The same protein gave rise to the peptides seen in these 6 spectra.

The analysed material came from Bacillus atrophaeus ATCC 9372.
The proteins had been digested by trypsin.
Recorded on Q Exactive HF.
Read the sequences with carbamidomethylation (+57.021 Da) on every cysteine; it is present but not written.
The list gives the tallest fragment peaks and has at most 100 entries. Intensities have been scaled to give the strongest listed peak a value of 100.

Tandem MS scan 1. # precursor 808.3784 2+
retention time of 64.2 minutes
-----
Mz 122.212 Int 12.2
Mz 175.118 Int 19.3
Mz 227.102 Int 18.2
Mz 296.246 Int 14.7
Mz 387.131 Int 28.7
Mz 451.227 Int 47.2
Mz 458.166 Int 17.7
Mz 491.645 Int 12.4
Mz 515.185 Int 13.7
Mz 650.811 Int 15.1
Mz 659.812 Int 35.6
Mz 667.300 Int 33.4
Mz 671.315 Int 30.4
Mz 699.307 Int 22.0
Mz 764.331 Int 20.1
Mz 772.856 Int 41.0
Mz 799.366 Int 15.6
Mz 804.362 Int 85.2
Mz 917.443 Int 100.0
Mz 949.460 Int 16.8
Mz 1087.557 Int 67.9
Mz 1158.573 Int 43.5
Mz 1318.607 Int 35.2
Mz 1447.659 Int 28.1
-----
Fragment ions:
m/z 917.44: y7
m/z 804.36: y6
m/z 1087.56: y9
m/z 451.23: y3
m/z 1158.57: y10
m/z 772.86: y13^2
m/z 659.81: y11^2
m/z 1318.61: y11
m/z 667.30: y5
m/z 671.32: a7
m/z 387.13: PEC internal
m/z 1447.66: y12
m/z 699.31: b7
m/z 764.33: y13-NH3^2
m/z 175.12: y1
m/z 227.10: PE internal
m/z 458.17: b4
m/z 949.46: b9
m/z 799.37: parent-H2O^2
m/z 650.81: y11-H2O^2
m/z 515.19: PECAG internal
Possible sequences:
1. APECAGIIHTDFER | 99%

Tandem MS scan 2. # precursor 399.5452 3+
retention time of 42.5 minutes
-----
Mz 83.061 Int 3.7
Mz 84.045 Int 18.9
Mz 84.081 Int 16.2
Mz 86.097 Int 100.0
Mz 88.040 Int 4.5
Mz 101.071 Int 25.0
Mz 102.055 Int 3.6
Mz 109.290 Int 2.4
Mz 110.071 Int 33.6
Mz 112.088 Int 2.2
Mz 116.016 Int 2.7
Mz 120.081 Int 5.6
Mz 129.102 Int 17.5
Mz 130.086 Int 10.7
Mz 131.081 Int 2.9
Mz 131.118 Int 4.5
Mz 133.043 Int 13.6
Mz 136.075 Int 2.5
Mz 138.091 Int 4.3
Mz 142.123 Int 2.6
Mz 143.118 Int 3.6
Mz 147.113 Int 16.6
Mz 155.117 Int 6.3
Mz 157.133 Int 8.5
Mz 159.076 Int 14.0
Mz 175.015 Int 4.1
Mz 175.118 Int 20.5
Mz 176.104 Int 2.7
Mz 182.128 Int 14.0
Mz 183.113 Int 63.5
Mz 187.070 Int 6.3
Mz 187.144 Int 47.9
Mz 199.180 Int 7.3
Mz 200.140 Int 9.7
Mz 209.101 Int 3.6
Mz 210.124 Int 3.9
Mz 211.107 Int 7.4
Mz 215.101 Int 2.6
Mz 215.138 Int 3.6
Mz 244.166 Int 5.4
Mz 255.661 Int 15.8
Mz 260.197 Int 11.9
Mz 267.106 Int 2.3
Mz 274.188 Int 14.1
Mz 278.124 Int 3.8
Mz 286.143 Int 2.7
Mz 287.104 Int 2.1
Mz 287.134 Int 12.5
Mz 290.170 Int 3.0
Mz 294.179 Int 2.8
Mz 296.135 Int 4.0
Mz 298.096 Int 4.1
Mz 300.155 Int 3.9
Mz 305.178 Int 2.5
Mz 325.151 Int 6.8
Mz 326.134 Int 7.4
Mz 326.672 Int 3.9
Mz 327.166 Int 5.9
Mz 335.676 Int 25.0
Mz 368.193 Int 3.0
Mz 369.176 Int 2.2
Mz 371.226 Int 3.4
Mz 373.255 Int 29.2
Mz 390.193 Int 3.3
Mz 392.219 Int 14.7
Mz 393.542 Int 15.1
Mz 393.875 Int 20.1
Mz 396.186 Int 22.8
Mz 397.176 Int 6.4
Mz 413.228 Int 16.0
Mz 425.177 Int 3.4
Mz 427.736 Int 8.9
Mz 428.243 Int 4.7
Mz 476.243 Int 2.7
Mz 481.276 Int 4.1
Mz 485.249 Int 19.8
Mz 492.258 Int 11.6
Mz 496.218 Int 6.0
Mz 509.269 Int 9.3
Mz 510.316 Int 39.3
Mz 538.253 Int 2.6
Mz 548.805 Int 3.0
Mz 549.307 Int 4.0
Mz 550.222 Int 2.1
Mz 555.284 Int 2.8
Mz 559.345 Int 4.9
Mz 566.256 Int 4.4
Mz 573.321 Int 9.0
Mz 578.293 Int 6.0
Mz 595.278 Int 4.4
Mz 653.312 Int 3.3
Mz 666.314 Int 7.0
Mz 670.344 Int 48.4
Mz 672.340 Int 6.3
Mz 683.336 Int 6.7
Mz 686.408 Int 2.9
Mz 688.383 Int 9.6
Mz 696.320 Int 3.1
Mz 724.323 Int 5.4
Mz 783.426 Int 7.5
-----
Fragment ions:
m/z 86.10: Imm-L/I
m/z 670.34: y5
m/z 510.32: y4
m/z 110.07: Imm-H
m/z 373.26: y3
m/z 335.68: y5^2
m/z 101.07: a1
m/z 396.19: b4-H2O
m/z 175.12: y1
m/z 393.88: parent-H2O^3 M+1
m/z 485.25: y8^2
m/z 84.05: Imm-Q-NH3
m/z 255.66: y4^2
m/z 393.54: parent-H2O^3
m/z 392.22: y6^2
m/z 274.19: y2
m/z 159.08: DA-CO internal
m/z 133.04: Imm-C(cam)
m/z 200.14: a2
m/z 509.27: b5-H2O
m/z 427.74: y7^2
m/z 783.43: y6
m/z 326.13: b3-NH3
m/z 211.11: b2-NH3
m/z 325.15: b3-H2O
m/z 397.18: b4-NH3
m/z 187.07: DA internal
m/z 327.17: y5-NH3^2
m/z 88.04: Imm-D
m/z 298.10: CH internal
m/z 300.16: DAI internal
m/z 210.12: b2-H2O
m/z 653.31: y5-NH3
m/z 476.24: y8-H2O^2
m/z 215.10: VD internal
m/z 112.09: Imm-R-NH3
Possible sequences:
1. QVDAICHVVR | 99%

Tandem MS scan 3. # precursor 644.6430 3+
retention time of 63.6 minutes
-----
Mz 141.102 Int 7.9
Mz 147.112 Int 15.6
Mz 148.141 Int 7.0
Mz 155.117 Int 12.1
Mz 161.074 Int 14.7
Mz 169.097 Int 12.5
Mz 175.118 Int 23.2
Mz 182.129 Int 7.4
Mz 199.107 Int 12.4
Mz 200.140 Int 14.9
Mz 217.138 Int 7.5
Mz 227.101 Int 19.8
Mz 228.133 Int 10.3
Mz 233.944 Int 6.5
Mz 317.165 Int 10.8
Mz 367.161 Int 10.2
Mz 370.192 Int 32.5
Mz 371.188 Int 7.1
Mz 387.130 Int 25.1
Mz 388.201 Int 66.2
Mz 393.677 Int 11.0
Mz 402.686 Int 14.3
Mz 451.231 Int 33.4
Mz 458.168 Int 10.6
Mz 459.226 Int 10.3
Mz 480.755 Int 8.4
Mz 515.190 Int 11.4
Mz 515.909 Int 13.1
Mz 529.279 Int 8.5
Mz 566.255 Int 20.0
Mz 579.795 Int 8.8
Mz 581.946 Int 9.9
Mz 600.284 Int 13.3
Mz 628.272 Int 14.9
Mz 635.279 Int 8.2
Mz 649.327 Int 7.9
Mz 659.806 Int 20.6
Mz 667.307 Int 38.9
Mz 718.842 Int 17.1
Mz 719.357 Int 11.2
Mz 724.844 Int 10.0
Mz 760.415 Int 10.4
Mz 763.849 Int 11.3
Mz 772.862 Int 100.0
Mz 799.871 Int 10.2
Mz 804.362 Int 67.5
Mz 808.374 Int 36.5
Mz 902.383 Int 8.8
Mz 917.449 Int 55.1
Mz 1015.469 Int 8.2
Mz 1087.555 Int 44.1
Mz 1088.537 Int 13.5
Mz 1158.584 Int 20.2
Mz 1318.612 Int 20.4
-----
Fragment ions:
m/z 772.86: y13^2
m/z 804.36: y6
m/z 388.20: b4
m/z 917.45: y7
m/z 1087.56: y9
m/z 667.31: y5
m/z 808.37: y14^2
m/z 451.23: y3
m/z 370.19: b4-H2O
m/z 387.13: PEC internal
m/z 175.12: y1
m/z 659.81: y11^2
m/z 1318.61: y11
m/z 1158.58: y10
m/z 566.26: y4
m/z 227.10: PE internal
m/z 200.14: KA internal
m/z 628.27: PECAGI internal
m/z 161.07: a2
m/z 402.69: y6^2
m/z 169.10: AP internal
m/z 199.11: PE-CO internal
m/z 515.19: PECAG internal
m/z 763.85: y13-H2O^2
m/z 393.68: y6-H2O^2
m/z 317.17: b3
m/z 458.17: APEC internal
m/z 459.23: y7^2
m/z 799.87: y14-NH3^2
m/z 579.80: y10^2
m/z 902.38: b9
m/z 1015.47: b10
m/z 141.10: AP-CO internal
Possible sequences:
1. GMKAPECAGIIHTDFER | 99%

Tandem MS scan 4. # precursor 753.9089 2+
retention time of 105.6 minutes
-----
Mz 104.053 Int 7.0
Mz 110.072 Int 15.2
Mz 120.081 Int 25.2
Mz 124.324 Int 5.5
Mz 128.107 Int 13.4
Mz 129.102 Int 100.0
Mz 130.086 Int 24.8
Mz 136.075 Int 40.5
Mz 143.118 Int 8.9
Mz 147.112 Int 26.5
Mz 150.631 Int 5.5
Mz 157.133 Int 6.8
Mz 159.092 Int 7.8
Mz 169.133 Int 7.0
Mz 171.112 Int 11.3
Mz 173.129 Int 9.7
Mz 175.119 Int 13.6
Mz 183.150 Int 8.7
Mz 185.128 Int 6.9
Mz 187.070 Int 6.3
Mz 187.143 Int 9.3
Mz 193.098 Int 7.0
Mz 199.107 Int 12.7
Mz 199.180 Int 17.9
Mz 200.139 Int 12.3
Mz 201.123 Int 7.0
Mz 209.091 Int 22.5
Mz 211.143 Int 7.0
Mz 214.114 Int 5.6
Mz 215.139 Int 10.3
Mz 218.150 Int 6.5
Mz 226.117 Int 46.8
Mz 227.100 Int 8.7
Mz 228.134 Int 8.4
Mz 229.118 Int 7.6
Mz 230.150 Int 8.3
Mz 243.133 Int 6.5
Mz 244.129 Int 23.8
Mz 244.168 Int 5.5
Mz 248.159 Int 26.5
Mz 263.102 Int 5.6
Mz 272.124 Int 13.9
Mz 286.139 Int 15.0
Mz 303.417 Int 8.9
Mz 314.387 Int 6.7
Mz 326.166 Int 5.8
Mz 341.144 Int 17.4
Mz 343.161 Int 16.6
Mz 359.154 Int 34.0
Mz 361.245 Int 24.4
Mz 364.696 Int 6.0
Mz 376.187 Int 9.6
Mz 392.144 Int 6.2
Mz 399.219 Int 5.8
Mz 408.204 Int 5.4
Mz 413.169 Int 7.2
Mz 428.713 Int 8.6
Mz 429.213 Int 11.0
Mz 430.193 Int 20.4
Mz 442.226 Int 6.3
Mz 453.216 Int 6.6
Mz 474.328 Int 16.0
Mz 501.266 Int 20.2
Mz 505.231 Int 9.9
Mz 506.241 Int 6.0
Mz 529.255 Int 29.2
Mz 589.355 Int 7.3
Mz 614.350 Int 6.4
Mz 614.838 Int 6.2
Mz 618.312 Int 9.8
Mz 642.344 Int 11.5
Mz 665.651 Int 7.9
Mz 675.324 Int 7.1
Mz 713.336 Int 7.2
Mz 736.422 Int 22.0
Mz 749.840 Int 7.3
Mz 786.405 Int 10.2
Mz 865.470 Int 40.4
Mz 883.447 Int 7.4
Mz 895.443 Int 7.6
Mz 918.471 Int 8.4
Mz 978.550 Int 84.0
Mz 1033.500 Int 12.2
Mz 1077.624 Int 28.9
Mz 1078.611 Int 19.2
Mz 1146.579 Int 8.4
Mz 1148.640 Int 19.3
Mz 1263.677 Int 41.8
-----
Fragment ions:
m/z 129.10: y1-H2O
m/z 978.55: y8
m/z 226.12: b2-H2O
m/z 1263.68: y11
m/z 865.47: y7
m/z 359.15: b3
m/z 529.26: b5
m/z 1077.62: y9
m/z 248.16: y2
m/z 147.11: y1
m/z 120.08: Imm-F
m/z 130.09: y1-NH3
m/z 361.25: y3
m/z 244.13: b2
m/z 736.42: y6
m/z 430.19: b4
m/z 501.27: a5
m/z 1148.64: y10
m/z 341.14: b3-H2O
m/z 474.33: y4
m/z 286.14: DAV internal
m/z 1033.50: b9
m/z 642.34: b6
m/z 171.11: AV internal
m/z 215.14: LT internal
m/z 505.23: IEFD internal
m/z 376.19: FDI internal
m/z 187.14: LT-CO internal
m/z 143.12: AV-CO internal
m/z 227.10: b2-NH3
m/z 918.47: b8
m/z 1146.58: b10
m/z 230.15: y2-H2O
m/z 229.12: DI internal
m/z 589.36: y5
m/z 413.17: b4-NH3
m/z 201.12: DI-CO internal
m/z 243.13: IE internal
m/z 614.35: a6
m/z 187.07: DA internal
m/z 392.14: EFD internal
m/z 263.10: FD internal
Possible sequences:
1. DKDAVIEFDILTK | 99%

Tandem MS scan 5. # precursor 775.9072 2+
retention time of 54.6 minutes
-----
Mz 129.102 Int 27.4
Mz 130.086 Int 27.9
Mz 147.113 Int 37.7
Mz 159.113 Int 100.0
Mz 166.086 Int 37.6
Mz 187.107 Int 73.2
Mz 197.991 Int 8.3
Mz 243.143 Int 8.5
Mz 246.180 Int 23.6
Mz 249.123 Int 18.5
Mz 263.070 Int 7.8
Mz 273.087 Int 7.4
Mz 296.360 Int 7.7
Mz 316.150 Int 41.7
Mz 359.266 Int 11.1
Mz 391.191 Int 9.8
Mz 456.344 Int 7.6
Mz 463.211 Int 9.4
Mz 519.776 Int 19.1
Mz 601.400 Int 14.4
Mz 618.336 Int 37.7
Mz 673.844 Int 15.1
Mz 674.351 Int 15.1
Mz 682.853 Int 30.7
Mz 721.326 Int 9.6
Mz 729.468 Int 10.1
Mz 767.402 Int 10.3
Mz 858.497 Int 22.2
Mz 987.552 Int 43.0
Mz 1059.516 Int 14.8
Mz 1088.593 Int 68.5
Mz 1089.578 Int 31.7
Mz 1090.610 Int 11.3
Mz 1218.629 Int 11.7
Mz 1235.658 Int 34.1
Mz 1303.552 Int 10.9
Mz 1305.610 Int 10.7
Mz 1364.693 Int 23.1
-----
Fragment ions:
m/z 159.11: a2
m/z 187.11: b2
m/z 1088.59: y9
m/z 987.55: y8
m/z 316.15: b3
m/z 147.11: y1
m/z 618.34: y10^2
m/z 1235.66: y10
m/z 682.85: y11^2
m/z 130.09: y1-NH3
m/z 129.10: y1-H2O
m/z 246.18: y2
m/z 1364.69: y11
m/z 858.50: y7
m/z 249.12: FT internal
m/z 674.35: y11-NH3^2
m/z 673.84: y11-H2O^2
m/z 601.40: y5
m/z 1218.63: y10-NH3
m/z 359.27: y3
m/z 1305.61: b11
m/z 767.40: parent-NH3^2
m/z 729.47: y6
m/z 463.21: b4
m/z 243.14: NK internal
Possible sequences:
1. SVEFTEEQNKLVK | 99%

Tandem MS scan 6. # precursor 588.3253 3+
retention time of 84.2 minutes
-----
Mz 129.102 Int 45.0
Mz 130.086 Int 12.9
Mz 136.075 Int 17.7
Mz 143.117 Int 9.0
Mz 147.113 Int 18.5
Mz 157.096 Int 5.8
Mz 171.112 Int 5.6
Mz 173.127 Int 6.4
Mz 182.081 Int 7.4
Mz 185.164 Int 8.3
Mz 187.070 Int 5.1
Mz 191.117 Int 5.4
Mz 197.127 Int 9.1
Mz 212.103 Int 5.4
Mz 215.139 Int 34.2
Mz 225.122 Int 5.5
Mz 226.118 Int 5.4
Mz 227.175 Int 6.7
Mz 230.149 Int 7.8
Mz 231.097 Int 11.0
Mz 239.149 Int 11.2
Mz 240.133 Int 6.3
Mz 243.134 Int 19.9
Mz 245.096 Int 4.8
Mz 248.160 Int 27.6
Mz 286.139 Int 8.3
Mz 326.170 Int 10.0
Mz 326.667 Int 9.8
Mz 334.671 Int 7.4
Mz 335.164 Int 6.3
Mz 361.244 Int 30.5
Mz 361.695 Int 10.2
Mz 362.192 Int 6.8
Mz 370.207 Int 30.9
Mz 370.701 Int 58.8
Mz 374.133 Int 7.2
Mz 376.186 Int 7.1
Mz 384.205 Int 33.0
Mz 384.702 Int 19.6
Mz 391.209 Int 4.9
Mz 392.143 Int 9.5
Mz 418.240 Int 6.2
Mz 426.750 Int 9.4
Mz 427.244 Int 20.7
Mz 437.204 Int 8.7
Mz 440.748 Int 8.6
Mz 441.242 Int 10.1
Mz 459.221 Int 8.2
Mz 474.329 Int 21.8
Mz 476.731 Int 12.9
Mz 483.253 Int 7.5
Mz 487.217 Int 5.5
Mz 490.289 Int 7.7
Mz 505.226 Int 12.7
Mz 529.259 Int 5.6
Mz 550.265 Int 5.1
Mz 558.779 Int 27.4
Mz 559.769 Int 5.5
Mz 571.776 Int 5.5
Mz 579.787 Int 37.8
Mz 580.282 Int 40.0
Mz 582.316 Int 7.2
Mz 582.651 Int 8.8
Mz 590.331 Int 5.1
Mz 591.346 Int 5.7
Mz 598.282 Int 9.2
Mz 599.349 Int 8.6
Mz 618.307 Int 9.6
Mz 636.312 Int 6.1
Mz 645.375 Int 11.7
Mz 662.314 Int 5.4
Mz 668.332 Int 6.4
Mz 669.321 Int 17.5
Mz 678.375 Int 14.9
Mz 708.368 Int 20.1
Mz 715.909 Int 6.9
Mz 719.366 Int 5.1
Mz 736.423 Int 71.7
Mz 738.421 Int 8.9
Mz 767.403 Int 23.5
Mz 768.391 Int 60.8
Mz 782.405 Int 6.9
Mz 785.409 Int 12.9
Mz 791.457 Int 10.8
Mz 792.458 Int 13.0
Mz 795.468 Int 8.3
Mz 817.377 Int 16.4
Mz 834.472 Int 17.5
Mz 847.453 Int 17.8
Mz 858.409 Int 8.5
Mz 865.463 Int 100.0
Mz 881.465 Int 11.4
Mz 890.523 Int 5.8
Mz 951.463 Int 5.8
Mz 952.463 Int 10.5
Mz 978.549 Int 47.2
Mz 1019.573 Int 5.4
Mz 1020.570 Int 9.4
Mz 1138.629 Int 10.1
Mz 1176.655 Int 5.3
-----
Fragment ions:
m/z 865.46: y7
m/z 736.42: y6
m/z 768.39: b7-NH3
m/z 978.55: y8
m/z 129.10: y1-H2O
m/z 215.14: LT internal
m/z 384.21: b7-H2O^2
m/z 361.24: y3
m/z 248.16: y2
m/z 767.40: b7-H2O
m/z 474.33: y4
m/z 243.13: IE internal
m/z 384.70: b7-NH3^2
m/z 147.11: y1
m/z 847.45: y7-H2O
m/z 669.32: b6-NH3
m/z 130.09: y1-NH3
m/z 785.41: b7
m/z 505.23: IEFD internal
m/z 881.47: b8-NH3
m/z 239.15: b2-H2O
m/z 441.24: b8-NH3^2
m/z 392.14: EFD internal
m/z 598.28: b5-NH3
m/z 197.13: LT-H2O internal
m/z 143.12: AV-CO internal
m/z 582.65: parent-NH3^3
m/z 440.75: b8-H2O^2
m/z 286.14: DAV internal
m/z 230.15: y2-H2O
m/z 483.25: b4-NH3
m/z 334.67: b6-H2O^2
m/z 582.32: parent-H2O^3
m/z 374.13: EFD-H2O internal
m/z 376.19: FDI internal
m/z 227.18: IL internal
m/z 668.33: b6-H2O
m/z 335.16: b6-NH3^2
m/z 240.13: b2-NH3
m/z 636.31: b11-H2O^2
m/z 171.11: AV internal
m/z 225.12: IE-H2O internal
m/z 187.07: DA internal
Possible sequences:
1. QKDKDAVIEFDILTK | 99%

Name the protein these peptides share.
Ribosome-binding ATPase YchF (ychF, A0ABN3ZF30).

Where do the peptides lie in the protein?
QVDAICHVVR (96-105), QKDKDAVIEFDILTK (153-167), DKDAVIEFDILTK (155-167), SVEFTEEQNKLVK (180-192), GMKAPECAGIIHTDFER (301-317), APECAGIIHTDFER (304-317).

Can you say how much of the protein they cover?
They cover 55 of 366 residues (15%).